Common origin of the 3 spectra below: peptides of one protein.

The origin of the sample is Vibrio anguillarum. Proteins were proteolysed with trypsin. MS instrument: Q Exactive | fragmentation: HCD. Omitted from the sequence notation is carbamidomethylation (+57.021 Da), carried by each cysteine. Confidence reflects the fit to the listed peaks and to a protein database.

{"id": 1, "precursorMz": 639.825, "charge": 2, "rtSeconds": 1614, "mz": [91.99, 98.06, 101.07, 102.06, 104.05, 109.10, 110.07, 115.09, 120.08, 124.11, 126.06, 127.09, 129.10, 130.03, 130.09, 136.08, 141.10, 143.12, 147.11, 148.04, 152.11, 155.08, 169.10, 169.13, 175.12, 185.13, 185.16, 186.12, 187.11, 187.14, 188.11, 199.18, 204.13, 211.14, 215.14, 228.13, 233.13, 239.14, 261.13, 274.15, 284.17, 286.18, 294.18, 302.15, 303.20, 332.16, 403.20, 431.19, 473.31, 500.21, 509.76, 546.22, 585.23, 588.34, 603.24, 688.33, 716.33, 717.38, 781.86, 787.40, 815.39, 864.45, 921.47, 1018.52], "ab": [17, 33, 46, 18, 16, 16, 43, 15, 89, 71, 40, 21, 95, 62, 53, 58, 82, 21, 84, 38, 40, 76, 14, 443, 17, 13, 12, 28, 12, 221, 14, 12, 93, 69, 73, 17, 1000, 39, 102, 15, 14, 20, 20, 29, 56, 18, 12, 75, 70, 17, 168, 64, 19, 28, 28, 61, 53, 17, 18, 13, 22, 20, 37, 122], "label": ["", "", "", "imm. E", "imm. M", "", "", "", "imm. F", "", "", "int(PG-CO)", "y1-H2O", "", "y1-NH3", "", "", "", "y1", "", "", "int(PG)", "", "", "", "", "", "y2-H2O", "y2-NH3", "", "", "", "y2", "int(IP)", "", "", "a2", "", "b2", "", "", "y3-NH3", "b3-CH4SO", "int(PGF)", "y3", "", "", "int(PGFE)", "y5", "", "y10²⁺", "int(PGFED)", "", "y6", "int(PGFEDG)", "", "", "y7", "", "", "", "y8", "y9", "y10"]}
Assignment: M(+15.99)IPGFEDGIVGK - 99%

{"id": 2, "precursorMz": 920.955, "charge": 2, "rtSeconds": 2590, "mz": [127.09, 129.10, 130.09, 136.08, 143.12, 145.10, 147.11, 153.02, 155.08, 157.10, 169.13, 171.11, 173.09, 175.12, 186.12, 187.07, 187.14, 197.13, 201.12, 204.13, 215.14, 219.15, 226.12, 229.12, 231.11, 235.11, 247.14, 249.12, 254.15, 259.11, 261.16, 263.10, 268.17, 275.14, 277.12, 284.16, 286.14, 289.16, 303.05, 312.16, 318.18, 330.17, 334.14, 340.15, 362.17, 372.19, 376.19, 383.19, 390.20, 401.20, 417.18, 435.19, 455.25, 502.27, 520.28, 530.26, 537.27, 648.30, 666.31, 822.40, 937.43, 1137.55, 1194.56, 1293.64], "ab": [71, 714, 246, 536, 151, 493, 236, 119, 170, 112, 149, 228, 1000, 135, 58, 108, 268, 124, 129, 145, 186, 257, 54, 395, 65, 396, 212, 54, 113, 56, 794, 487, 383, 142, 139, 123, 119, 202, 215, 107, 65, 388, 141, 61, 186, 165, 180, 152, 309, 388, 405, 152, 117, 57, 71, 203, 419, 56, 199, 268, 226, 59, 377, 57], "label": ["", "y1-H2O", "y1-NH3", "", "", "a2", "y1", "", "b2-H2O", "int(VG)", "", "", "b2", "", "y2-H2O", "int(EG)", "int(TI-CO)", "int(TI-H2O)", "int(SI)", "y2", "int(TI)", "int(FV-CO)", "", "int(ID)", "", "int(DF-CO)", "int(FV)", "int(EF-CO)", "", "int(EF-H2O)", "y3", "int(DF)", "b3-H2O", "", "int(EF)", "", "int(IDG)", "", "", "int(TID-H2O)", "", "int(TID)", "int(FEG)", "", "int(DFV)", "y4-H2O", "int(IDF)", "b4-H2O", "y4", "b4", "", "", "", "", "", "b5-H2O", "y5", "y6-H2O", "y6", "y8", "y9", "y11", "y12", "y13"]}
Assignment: ATIDFVGSIDGVEFEGGK - 99%

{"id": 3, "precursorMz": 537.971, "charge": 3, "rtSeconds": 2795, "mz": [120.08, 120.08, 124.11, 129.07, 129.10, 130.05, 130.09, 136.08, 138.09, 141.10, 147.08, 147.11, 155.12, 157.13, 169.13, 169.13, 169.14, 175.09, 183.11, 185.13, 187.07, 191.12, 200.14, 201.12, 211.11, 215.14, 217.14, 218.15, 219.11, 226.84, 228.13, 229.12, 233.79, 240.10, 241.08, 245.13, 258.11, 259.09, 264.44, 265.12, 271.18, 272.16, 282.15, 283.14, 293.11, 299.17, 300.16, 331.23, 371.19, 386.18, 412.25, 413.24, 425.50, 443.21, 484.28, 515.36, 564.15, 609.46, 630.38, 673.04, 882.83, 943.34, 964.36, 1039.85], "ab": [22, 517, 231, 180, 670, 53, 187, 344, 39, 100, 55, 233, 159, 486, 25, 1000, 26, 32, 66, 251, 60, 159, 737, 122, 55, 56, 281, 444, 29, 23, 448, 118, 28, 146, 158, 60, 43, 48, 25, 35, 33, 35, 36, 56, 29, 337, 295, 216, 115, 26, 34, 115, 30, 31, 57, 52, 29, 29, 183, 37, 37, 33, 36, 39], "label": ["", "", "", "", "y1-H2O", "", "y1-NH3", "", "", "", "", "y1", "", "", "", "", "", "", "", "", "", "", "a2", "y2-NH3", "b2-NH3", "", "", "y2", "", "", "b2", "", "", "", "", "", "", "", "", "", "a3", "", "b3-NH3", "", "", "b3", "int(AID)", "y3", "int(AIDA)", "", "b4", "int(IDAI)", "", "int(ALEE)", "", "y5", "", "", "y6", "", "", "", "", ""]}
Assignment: NLALEEQAIDAIIAK - 99%

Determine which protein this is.
Trigger factor (tig, A0A191W2Z4).

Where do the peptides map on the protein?
ATIDFVGSIDGVEFEGGK (164-181), MIPGFEDGIVGK (194-205), NLALEEQAIDAIIAK (400-414).

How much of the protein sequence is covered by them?
Residue count: 45 covered of 433 total (10%).